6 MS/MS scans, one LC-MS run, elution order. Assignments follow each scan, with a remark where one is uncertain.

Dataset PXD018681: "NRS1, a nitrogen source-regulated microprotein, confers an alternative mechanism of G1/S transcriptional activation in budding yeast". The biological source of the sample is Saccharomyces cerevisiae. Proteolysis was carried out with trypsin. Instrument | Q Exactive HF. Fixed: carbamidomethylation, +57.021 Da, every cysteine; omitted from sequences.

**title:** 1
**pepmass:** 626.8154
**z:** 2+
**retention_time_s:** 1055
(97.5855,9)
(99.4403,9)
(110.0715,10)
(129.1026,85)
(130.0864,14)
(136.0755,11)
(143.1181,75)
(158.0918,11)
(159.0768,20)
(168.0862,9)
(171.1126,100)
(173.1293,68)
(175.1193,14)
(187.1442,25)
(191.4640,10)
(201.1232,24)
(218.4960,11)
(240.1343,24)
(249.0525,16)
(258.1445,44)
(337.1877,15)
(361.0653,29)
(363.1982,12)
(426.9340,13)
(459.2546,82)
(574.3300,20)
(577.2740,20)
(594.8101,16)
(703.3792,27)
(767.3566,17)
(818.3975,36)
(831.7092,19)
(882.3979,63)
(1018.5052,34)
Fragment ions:
- 143.1181: a2
- 158.0918: y1-17
- 171.1126: b2
- 175.1193: y1
- 240.1343: b3-18
- 258.1445: b3
- 363.1982: y3
- 574.3300: y5-64
- 577.2740: y10^2+
- 594.8101: parent-64^2+
- 818.3975: y7-64
- 882.3979: y7
Putative peptide: VASIDEKM[Oxidation]STR [99%]
Elemental formula: C50H89N15O20S
Calculated monoisotopic mass: 1251.6129 Da
Cleavages seen: 6 of 10
Taxon: Saccharomyces cerevisiae
Precursor neutral mass: 1251.616 Da

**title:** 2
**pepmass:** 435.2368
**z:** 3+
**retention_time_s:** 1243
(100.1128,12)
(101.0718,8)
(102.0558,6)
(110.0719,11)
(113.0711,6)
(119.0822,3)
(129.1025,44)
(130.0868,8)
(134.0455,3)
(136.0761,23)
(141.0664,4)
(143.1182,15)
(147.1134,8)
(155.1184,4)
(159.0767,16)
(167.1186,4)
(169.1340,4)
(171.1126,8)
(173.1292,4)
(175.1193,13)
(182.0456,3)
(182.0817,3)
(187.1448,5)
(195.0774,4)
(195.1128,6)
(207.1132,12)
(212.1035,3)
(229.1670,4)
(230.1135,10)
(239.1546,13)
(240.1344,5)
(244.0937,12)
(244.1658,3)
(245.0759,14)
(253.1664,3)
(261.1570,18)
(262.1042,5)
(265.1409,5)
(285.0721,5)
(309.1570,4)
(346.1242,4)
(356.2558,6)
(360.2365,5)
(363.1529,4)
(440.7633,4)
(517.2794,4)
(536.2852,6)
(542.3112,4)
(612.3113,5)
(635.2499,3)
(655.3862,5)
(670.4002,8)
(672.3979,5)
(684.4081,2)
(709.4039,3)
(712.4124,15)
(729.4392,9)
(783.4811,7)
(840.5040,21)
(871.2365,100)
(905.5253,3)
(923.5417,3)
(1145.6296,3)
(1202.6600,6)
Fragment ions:
- 101.0718: immonium Q
- 134.0455: y1
- 141.0664: b2-18
- 159.0767: b2
- 244.0937: y2-18
- 244.1658: a3
- 245.0759: y2-17
- 262.1042: y2
- 346.1242: y3-17
- 363.1529: y3
- 923.5417: b9-18
- 1145.6296: y10
- 1202.6600: y11
Putative peptide: TGLLRGSQKTQD [90%]
Elemental formula: C53H94N18O20
Calculated monoisotopic mass: 1302.6892 Da
Cleavages seen: 5 of 11
Taxon: Saccharomyces cerevisiae
Precursor neutral mass: 1302.689 Da

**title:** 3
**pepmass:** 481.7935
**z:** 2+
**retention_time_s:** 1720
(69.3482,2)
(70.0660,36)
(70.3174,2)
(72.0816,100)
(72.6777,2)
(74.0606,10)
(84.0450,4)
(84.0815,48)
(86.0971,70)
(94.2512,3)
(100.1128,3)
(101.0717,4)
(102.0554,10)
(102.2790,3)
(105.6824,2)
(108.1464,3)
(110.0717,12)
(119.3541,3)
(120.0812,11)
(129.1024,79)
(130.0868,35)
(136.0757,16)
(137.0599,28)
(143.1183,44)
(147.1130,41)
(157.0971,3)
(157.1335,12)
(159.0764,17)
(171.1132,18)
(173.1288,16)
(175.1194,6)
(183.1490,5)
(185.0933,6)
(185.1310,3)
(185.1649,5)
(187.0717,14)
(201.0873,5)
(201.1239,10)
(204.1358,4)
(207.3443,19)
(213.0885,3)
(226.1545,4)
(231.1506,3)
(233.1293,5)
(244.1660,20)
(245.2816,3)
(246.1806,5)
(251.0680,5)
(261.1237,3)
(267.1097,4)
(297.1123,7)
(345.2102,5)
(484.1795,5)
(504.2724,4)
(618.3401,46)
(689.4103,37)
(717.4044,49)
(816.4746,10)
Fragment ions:
- 72.0816: immonium V
- 74.0606: a1
- 84.0815: immonium K-17
- 120.0812: immonium F
- 129.1024: y1-18
- 130.0868: y1-17
- 147.1130: y1
- 173.1288: a2
- 201.1239: b2
- 246.1806: y2
- 618.3401: b5
- 689.4103: a6
- 717.4044: b6
- 816.4746: b7
Putative peptide: TVRFNVVK [55%]
Precursor neutral mass: 961.572 Da

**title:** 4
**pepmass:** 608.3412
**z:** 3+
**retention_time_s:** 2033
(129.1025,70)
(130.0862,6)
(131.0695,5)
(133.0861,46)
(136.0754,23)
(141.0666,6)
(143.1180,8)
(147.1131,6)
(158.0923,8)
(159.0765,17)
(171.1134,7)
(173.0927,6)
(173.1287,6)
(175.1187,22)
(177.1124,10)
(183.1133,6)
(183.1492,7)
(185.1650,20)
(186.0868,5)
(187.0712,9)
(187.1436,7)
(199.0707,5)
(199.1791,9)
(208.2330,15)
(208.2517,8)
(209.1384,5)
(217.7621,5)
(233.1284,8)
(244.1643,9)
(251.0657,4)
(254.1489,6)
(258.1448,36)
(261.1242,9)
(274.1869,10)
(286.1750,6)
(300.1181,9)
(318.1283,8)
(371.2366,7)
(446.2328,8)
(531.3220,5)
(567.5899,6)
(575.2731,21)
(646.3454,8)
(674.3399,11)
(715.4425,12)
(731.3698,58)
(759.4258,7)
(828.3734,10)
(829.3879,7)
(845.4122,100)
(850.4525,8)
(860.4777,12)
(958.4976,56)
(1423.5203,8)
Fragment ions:
- 158.0923: y1-17
- 175.1187: y1
- 183.1133: b2-17
- 274.1869: y2
- 531.3220: y4
- 646.3454: y5
- 759.4258: y6
- 850.4525: b8
- 860.4777: y7
Putative peptide: KAHVDLEGLTLDKEVR [90%]
Elemental formula: C79H135N23O26
Calculated monoisotopic mass: 1821.9949 Da
Cleavages seen: 7 of 15
Taxon: Saccharomyces cerevisiae
Precursor neutral mass: 1822.002 Da

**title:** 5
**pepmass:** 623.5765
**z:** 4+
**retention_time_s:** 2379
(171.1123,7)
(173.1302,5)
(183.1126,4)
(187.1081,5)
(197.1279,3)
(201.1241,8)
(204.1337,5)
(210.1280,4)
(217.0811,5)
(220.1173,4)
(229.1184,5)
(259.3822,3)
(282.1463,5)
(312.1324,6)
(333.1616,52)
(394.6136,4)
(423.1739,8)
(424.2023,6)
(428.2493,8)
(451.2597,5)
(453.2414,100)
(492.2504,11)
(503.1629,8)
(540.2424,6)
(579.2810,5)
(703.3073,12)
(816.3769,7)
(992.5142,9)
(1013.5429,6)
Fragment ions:
- 312.1324: b3
- 428.2493: y4-64
- 492.2504: y4
- 540.2424: b5
- 579.2810: y5
- 703.3073: b6
Putative peptide: SSHIDYLDSIQLKPTTLSPTM[Oxidation]K [90%]
Elemental formula: C109H179N27O37S
Calculated monoisotopic mass: 2490.2676 Da
Cleavages seen: 5 of 21
Taxon: Saccharomyces cerevisiae
Precursor neutral mass: 2490.277 Da

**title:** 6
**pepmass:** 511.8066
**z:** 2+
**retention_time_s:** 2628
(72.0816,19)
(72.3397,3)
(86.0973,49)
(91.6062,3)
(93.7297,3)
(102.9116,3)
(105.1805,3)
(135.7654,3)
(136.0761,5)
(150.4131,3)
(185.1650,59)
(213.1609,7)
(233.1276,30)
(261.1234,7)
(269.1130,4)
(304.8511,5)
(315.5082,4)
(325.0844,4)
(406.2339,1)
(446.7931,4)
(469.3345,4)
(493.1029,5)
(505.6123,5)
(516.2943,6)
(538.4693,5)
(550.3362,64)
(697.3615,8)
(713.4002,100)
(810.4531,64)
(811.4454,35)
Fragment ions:
- 72.0816: immonium V
- 86.0973: immonium L/I
- 136.0761: immonium Y
- 185.1650: a2
- 213.1609: b2
- 233.1276: internal PY-28
- 261.1234: internal PY
- 516.2943: internal PYVR
- 550.3362: y4
- 713.4002: y5
- 810.4531: y6
Putative peptide: VIPYVRYL [85%]
Elemental formula: C51H79N11O11
Calculated monoisotopic mass: 1021.5961 Da
Cleavages seen: 3 of 7
Taxon: Bos taurus
Precursor neutral mass: 1021.599 Da